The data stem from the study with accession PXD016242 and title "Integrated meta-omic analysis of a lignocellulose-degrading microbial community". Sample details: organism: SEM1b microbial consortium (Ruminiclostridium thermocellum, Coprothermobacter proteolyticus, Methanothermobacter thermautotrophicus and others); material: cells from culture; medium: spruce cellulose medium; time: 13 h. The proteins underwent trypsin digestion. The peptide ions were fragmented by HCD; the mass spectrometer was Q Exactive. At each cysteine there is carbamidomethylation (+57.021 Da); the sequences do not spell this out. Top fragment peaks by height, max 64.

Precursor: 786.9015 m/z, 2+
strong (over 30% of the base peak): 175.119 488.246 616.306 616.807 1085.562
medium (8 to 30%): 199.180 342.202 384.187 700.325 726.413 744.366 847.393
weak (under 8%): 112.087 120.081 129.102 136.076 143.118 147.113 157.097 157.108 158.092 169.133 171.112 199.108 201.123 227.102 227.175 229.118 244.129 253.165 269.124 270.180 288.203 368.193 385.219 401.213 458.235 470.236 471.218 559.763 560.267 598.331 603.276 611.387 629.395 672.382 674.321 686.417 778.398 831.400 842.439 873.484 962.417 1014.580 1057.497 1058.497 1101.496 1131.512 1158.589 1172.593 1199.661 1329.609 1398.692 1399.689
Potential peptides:
- ILDIRDFPDSPER | very high, 99%
Formula: C69H109N19O23 | Monoisotopic mass: 1571.7944 Da | Mass error: -3.8 ppm | Share of listed intensity explained: 80% | Protein: Homoserine dehydrogenase (Cthe_1376, A3DF79) | Taxon: Acetivibrio thermocellus | Precursor neutral mass: 1571.788 Da
Fragment matches:
ion	m/z
y1	175.12
y3	401.21
y4	488.25
y5	603.28
y6	700.33
y7	847.39
y8	962.42
y9(2+)	559.76
y10(2+)	616.31
b2	227.18
b3	342.20
b5	611.39
b6	726.41
b7	873.48
b9	1085.56
b10	1172.59
b12	1398.69
y1-H2O	157.11
y1-NH3	158.09
y3-NH3	384.19
y4-H2O	470.24
y4-NH3	471.22
y9-NH3	1101.50
y11-NH3	1329.61
a2	199.18
internal PE-CO	199.11
internal LD-CO	201.12
internal PE	227.10
internal LD	229.12
internal DIR	385.22
imm R-NH3	112.09
imm F	120.08
y9(2+) M+1	560.27
y10(2+) M+1	616.81
b12 M+1	1399.69